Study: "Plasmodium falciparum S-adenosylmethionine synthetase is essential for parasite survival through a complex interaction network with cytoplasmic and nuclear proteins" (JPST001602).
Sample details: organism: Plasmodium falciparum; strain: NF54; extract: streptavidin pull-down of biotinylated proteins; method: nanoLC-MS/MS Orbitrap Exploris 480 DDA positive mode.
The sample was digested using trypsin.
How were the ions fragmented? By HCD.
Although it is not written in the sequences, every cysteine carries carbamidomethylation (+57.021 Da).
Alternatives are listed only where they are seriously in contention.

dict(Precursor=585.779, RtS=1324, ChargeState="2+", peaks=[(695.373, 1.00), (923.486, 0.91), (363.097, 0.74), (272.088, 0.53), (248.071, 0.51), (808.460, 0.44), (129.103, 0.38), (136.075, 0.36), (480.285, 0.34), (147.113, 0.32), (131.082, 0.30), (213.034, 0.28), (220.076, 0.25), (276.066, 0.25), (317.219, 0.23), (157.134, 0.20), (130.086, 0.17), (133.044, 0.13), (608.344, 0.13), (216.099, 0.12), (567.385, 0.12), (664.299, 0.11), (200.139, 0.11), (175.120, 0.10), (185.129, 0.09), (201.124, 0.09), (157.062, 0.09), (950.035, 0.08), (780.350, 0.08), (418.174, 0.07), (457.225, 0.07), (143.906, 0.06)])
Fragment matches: 129.103: y1-H2O+ | 130.086: y1-NH3+ | 133.044: imm(C(cam)) | 136.075: imm(Y) | 147.113: y1+ | 201.124: int IS | 216.099: int SQ | 220.076: a2+ | 248.071: b2+ | 276.066: int CD | 317.219: y3+ | 363.097: b3+ | 480.285: y4+ | 608.344: y5+ | 695.373: y6+ | 808.460: y7+ | 923.486: y8+
Top candidate: SCDISQYGIK
Estimated confidence: confident, 99%
Mods: only the fixed ones
Chemical formula: C49H79N13O18S
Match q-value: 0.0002
Observed mass: 1169.543 Da
Order taken from the database: S1-C2, G8-I9